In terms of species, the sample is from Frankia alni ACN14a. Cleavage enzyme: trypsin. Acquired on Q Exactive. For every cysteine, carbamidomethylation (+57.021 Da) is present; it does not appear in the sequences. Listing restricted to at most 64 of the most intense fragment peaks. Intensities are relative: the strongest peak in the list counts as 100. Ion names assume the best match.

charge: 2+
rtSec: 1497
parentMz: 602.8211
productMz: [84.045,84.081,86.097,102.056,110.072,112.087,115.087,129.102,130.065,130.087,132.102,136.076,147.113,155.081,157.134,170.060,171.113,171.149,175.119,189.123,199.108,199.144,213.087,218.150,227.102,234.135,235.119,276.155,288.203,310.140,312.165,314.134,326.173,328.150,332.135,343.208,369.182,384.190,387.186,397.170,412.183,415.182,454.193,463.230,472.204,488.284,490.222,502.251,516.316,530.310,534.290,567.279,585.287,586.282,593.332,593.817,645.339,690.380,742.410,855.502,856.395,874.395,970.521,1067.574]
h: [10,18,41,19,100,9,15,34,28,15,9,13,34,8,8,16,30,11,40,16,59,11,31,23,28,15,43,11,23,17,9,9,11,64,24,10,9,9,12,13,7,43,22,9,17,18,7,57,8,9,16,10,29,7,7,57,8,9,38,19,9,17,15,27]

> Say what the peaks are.
147.113 y1; 218.150 y2; 516.316 y5; 742.410 y7; 970.521 y9; 1067.574 y10; 534.290 y10 2+; 235.119 b2; 463.230 b4; 129.102 y1-H2O; 130.087 y1-NH3; 332.135 b3-H2O; 856.395 b8-H2O; 593.817 parent-H2O 2+; 326.173 internal-PDL; 412.183 internal-PEGQ; 84.045 E-H2O immonium; 84.081 K-NH3 immonium; 86.097 L/I immonium; 102.056 E immonium; 110.072 H immonium

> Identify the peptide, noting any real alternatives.
HPDLPEGQLAK (0.99)